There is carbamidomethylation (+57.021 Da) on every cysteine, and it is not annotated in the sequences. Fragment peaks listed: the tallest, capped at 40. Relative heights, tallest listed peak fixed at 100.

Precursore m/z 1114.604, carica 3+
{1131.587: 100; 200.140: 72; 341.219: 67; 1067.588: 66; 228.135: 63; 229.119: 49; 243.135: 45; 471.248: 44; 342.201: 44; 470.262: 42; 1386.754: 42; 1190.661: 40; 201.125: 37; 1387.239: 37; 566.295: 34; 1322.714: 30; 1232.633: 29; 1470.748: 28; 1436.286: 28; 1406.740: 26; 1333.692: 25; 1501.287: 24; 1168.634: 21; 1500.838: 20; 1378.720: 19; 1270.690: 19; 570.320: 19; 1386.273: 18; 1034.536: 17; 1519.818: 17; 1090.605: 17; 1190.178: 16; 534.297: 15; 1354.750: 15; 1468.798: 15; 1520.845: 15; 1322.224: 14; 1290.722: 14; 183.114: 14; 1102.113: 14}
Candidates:
1. NLLEVQTYISILQ(deam)QIIHTTPPASIVTSGM(ox)R as its M+1 isotope (0.70)
2. NLLEVQ(deam)TYISILQQIIHTTPPASIVTSGM(ox)R as its M+1 isotope (0.10)
Precursor neutral mass: 3340.790 Da (M+1 peak)
Ions assigned, taking the likeliest candidate:
1131.587  y11
200.140  a2
341.219  b3
1067.588  y11-CH4SO
228.135  b2
229.119  int EV
243.135  int LE
470.262  b4
1386.754  y25²⁺
1190.661  y22²⁺
201.125  int IS
566.295  y11²⁺
1322.714  y24²⁺
1232.633  y12
1470.748  y14
1436.286  y26²⁺
1406.740  y14-CH4SO
1333.692  y13
1168.634  y12-CH4SO
1034.536  y10
1090.605  y20²⁺
534.297  y11-CH4SO²⁺
1354.750  y25-CH4SO²⁺
1290.722  y24-CH4SO²⁺
183.114  int IS-H2O

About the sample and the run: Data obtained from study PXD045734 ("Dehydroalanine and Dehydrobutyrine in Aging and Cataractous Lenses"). Species sampled: Homo sapiens. The sample: material: lens fiber cells; extract: urea-insoluble fraction; lens region: inner nucleus. Protease used: trypsin. How were the spectra acquired? On Q Exactive, using HCD.